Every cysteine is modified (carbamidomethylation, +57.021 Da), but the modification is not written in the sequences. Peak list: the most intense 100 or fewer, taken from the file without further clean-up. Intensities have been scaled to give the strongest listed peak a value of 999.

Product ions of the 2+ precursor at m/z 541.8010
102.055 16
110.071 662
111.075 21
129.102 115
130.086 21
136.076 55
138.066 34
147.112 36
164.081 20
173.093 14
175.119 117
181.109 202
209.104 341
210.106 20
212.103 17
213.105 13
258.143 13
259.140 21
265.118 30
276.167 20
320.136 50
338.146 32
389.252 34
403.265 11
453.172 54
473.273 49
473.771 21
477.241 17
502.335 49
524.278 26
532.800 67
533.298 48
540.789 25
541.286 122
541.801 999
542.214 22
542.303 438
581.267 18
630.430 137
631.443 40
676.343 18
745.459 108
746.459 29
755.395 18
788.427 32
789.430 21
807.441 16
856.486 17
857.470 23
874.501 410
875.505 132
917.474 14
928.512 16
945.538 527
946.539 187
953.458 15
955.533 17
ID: HAEDKLITR
Assignment confidence: almost certain
Runners-up: n/a
Mods: none
Elemental formula: C46H79N15O15
Explained intensity: 87%
Backbone bonds with an ion: 8 of 8
Labelled peaks:
175.119	y_1
276.167	y_2
389.252	y_3
502.335	y_4
630.430	y_5
745.459	y_6
874.501	y_7
945.538	y_8
473.273	y_8^2+
209.104	b_2
338.146	b_3
453.172	b_4
581.267	b_5
807.441	b_7
259.140	y_2-NH3
856.486	y_7-H2O
857.470	y_7-NH3
928.512	y_8-NH3
320.136	b_3-H2O
676.343	b_6-H2O
181.109	a_2
532.800	prec-H2O^2+
541.801	prec^2+
102.055	imm. E
110.071	imm. H
111.075	imm. H iso1
210.106	b_2 iso1
473.771	y_8^2+ iso1
533.298	prec-H2O^2+ iso1
542.303	prec^2+ iso1
746.459	y_6 iso1
875.505	y_7 iso1
946.539	y_8 iso1

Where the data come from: Digest: trypsin. Data acquired on LTQ Orbitrap Elite.